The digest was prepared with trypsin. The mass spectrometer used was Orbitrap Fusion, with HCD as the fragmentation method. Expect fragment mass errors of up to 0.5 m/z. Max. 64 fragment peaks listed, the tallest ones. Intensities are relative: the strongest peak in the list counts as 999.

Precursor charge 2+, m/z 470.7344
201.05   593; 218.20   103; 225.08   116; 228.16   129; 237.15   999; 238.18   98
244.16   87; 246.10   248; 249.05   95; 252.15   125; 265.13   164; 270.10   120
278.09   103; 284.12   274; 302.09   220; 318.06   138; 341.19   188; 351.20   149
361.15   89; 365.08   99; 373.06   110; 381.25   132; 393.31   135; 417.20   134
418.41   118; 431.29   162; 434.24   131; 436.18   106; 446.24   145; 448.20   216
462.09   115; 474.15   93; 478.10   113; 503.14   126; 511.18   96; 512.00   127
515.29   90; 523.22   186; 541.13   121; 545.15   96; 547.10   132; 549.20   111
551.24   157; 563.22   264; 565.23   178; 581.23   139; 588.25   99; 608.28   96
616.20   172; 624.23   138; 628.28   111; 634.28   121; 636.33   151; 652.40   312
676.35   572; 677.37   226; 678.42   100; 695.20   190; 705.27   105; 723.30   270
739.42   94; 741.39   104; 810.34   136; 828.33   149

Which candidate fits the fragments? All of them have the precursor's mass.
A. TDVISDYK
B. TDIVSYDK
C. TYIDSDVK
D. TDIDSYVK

Answer: C
Matched ions (b and y): 1 for A, 1 for B, 8 for C and 3 for D.

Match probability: 99%
Ion assignments: y2+ 246.10, y3+ 361.15, y4+ 448.20, y5+ 563.22, y6+ 676.35, b2+ 265.13, b6+ 695.20, y2-H2O+ 228.16, a2+ 237.15, y6+ isotope 677.37